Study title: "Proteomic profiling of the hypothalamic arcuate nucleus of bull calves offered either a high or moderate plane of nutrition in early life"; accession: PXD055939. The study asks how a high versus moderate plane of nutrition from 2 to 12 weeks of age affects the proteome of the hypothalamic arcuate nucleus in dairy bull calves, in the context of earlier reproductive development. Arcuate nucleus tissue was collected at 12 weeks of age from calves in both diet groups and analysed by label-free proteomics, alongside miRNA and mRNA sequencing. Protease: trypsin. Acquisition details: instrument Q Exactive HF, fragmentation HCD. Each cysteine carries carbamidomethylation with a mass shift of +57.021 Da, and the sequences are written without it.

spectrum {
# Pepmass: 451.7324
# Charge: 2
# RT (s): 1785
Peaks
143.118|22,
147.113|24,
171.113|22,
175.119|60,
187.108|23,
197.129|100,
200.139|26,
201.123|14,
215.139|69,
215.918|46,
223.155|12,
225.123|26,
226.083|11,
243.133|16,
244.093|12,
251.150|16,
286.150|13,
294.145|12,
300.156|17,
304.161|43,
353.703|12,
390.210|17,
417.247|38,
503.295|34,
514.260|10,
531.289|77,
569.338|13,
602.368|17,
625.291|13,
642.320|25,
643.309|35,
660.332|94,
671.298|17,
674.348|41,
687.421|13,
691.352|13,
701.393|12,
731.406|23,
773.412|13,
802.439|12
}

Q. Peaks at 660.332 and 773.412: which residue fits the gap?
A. Measured gap 113.080 versus residue mass 113.084: a match to leucine or isoleucine (L/I).

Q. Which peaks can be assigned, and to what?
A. 175.119: y1 +R, 304.161: y2 +E, 417.247: y3 +L, 531.289: y4 +N, 660.332: y5 +E, 773.412: y6 +L, 243.133: b2 +EL, 286.150: y2-H2O, 514.260: y4-NH3, 642.320: y5-H2O, 643.309: y5-NH3, 225.123: b2-H2O, 215.139: a2, 226.083: int(EN-H2O), 244.093: int(EN)

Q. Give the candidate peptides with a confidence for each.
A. ELENLER 99%

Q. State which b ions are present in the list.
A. b2.

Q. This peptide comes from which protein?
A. Serine/threonine-protein kinase 10 (STK10, E1BK52), residues 610 to 616; the same sequence is also encoded elsewhere (other genes: 1).